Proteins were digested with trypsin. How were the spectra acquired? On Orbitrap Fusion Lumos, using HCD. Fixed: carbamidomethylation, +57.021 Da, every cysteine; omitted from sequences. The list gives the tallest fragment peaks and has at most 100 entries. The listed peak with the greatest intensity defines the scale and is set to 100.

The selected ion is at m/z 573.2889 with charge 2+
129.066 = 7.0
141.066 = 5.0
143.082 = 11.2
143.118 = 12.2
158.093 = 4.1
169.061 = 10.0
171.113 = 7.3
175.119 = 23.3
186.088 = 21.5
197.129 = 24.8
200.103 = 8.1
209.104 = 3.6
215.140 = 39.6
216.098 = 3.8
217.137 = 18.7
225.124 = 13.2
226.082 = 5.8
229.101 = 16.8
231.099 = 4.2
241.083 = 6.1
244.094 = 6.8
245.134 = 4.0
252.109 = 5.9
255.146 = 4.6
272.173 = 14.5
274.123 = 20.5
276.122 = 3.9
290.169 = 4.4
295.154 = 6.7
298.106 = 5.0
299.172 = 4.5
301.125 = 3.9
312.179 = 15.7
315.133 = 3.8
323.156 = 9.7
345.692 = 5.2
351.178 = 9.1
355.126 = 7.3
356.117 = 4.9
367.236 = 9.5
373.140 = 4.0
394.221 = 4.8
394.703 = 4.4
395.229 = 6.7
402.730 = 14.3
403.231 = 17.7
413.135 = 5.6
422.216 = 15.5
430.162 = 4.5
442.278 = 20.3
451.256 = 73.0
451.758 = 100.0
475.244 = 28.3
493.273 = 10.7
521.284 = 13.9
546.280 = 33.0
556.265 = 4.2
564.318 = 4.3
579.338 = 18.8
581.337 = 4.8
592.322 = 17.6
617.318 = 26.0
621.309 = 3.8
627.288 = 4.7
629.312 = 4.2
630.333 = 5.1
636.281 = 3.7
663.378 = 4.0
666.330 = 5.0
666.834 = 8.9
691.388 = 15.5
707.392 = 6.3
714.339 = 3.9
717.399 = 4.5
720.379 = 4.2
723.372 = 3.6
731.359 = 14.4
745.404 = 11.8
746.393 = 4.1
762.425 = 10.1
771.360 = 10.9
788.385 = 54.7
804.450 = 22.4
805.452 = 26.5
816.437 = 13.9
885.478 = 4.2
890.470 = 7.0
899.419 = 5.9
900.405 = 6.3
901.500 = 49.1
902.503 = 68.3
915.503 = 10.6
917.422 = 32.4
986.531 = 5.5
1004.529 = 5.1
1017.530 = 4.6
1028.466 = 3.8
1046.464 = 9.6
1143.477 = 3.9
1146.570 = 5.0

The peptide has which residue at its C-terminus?
R, arginine.

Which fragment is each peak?
175.119: y1
272.173: y2
442.278: y4
579.338: y5
290.169: y5^2
707.392: y6
804.450: y7
402.730: y7^2
901.500: y8
451.256: y8^2
158.093: y1-NH3
255.146: y2-NH3
345.692: y6-NH3^2
394.221: y7-NH3^2
630.333: int. PPQHGL

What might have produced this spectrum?
- EDPPQHGLPR, probability 99%